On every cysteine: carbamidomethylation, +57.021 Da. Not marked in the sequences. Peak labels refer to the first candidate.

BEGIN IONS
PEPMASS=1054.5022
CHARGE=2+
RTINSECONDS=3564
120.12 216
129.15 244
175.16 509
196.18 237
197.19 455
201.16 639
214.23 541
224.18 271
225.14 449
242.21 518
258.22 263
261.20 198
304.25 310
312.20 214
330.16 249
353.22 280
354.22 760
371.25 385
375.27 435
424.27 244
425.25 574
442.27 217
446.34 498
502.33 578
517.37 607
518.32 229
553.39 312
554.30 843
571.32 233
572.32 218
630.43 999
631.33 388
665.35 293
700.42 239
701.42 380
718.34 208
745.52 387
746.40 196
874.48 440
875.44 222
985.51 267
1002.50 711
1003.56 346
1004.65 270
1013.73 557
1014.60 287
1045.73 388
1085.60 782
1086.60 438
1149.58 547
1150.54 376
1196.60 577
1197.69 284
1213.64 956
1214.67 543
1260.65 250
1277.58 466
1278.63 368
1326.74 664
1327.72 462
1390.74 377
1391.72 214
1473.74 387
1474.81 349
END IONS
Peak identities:
y(1) +R 175.16
y(2) +E 304.25
y(3) +A 375.27
y(4) +A 446.34
y(5) +A 517.37
y(6) +L 630.43
y(7) +D 745.52
y(8) +E 874.48
y(9) +Q 1002.50
y(10) +M(+15.99) 1149.58
y(11) +Q 1277.58
y(12) +L 1390.74
b(2) +QL 242.21
b(3) +E 371.25
b(4) +A 442.27
b(5) +E 571.32
b(6) +F 718.34
y(9)-NH3 985.51
y(11)-NH3 1260.65
b(2)-H2O 224.18
b(2)-NH3 225.14
b(3)-H2O 353.22
b(3)-NH3 354.22
b(4)-H2O 424.27
b(4)-NH3 425.25
b(5)-H2O 553.39
b(5)-NH3 554.30
b(6)-H2O 700.42
a(2) 214.23
prec-H2O(2+) 1045.73
imm F 120.12
y(5) M+1 518.32
y(6) M+1 631.33
y(7) M+1 746.40
y(8) M+1 875.44
y(9) M+1 1003.56
y(10) M+1 1150.54
y(11) M+1 1278.63
y(12) M+1 1391.72
Top candidate: QLEAEFLQM(+15.99)QEDLAAAER, high, 99%
PTMs: oxidation on M9; Formula: C89H142N24O33S; Matched intensity: 60%; Bond coverage: 16 of 17; Protein's organism: Exaiptasia diaphana; Measured neutral mass: 2106.990 Da; Residues the ladder does not order: Q1-L2

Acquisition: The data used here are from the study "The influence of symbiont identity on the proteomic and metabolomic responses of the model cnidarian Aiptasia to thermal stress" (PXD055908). Material from Exaiptasia diaphana was analysed. The sample: material: host tissue fraction (symbionts removed). Digest: trypsin. Spectra from Orbitrap Fusion Lumos, fragmentation method HCD. MS2 resolution: low (0.5 m/z tolerance).